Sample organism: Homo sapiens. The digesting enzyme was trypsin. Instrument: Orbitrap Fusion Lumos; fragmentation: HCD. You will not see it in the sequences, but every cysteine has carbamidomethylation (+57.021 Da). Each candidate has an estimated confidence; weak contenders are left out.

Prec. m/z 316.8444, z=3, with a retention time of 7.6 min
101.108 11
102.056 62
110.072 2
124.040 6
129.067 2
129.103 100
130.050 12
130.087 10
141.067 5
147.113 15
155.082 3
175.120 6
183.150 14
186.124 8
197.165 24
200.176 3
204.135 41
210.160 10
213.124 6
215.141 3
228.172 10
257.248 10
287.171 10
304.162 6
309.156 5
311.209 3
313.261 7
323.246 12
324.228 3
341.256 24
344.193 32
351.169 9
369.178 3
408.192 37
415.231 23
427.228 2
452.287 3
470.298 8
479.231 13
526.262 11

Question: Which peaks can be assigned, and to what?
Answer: 147.113 is y1 +K | 204.135 is y2 +G | 351.169 is y3 +M(+15.99) | 408.192 is y4 +G | 479.231 is y5 +A | 228.172 is b2 +KV | 341.256 is b3 +L | 470.298 is b4 +E | 129.103 is y1-H2O | 130.087 is y1-NH3 | 186.124 is y2-H2O | 287.171 is y3-CH4SO | 344.193 is y4-CH4SO | 415.231 is y5-CH4SO | 210.160 is b2-H2O | 323.246 is b3-H2O | 324.228 is b3-NH3 | 452.287 is b4-H2O | 101.108 is a1 | 200.176 is a2 | 313.261 is a3 | 102.056 is immonium E

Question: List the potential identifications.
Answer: KVLEAGM(+15.99)GK 0.99

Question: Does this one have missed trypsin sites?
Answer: 1, located after K1.

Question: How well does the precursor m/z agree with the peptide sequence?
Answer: The theoretical value, m/z 316.8443, yields a relative error of +0.4 ppm.